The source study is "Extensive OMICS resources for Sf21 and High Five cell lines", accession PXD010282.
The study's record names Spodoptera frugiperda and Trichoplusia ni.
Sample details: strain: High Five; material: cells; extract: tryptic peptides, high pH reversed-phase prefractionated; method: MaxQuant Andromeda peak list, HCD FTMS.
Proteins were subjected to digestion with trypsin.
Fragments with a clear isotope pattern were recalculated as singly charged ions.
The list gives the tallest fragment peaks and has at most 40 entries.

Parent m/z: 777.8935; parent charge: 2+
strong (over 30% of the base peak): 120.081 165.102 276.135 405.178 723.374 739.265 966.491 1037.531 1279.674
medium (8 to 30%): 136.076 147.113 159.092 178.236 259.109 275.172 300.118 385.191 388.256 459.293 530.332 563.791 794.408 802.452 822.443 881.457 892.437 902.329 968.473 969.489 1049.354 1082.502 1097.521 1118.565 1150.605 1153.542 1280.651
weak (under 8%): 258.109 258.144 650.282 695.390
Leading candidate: FQEIAGSYEAALQK
Assignment confidence: near certain, 99%
Calculated mass: 1553.7726 Da; Error: -0.1 ppm; Matched intensity: 57%; Bond coverage: 10 of 13
Marked peaks:
* 1037.531 = y(10)+
* 276.135 = b(2)+
* 120.081 = Imm-F
* 966.491 = y(9)+
* 405.178 = b(3)+
* 259.109 = b(2)-NH3+
* 459.293 = y(4)+
* 388.256 = y(3)+
* 136.076 = Imm-Y
* 1150.605 = y(11)+
* 530.332 = y(5)+
* 892.437 = y(8)-NH3+
* 822.443 = y(7)+
* 147.113 = y(1)+
* 275.172 = y(2)+
* 258.109 = internal QE
* 258.144 = y(2)-NH3+